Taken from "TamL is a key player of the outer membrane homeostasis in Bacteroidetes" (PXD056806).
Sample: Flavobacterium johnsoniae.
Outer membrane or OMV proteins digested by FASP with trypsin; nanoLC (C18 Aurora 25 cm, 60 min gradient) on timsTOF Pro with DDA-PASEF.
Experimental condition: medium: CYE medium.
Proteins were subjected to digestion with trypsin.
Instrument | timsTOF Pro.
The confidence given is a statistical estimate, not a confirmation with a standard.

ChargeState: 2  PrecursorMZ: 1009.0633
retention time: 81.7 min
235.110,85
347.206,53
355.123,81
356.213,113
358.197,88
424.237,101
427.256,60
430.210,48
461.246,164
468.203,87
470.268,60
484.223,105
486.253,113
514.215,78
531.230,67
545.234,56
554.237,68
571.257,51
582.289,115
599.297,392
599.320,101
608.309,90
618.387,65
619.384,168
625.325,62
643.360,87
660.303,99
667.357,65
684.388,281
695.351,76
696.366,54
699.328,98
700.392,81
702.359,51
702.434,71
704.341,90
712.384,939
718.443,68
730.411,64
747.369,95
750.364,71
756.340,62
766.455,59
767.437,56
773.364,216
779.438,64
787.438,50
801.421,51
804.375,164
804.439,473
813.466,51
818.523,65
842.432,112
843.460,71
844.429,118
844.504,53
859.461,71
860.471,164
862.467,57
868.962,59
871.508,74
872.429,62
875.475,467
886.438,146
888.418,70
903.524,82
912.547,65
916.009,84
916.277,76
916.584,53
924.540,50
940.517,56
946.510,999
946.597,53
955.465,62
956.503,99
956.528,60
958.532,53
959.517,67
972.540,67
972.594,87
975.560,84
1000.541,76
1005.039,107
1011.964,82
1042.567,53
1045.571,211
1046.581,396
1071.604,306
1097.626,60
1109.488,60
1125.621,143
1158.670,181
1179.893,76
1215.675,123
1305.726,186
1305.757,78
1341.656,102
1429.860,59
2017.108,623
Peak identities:
461.246 y4
608.309 y5
804.439 y7
875.475 y8
946.510 y9
1045.571 y10
1158.670 y11
1305.726 y12
356.213 b3
599.297 b5
712.384 b6
859.461 b7
972.540 b8
1071.604 b9
695.351 b6-17
842.432 b7-17
1125.621 b10-17
684.388 a6
1000.541 p-17(2+)
2017.108 p
Possible peptides: {"ILEENIFIVAAPVFQSAR": 0.99}
PTMs: none
Precursor mass error: +3.8 ppm
Explained intensity: 47%
Order taken from the database: I1-E3, E4-N5, P12-V13, Q15-R18